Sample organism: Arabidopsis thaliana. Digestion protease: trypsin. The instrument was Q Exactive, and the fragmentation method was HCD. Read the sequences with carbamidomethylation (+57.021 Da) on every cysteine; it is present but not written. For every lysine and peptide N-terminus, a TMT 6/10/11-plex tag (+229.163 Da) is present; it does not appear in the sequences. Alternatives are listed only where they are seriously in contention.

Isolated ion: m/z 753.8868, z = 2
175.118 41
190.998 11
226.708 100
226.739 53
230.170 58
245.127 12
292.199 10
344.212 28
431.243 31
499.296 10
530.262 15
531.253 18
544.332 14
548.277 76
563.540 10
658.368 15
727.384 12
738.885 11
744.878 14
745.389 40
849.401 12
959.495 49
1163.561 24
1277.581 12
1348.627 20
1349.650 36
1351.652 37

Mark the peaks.
m/z 548.277: y5
m/z 230.170: whole tag
m/z 959.495: b7
m/z 175.118: y1
m/z 431.243: b2
m/z 344.212: b1
m/z 1163.561: y11
m/z 531.253: y5-17
m/z 658.368: b4
m/z 530.262: y5-18
m/z 544.332: b3
m/z 744.878: prec-18^2
m/z 245.127: y2-17
m/z 849.401: y8
m/z 727.384: b5-18

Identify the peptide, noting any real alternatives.
1. NSINSVDQGTSR [99%]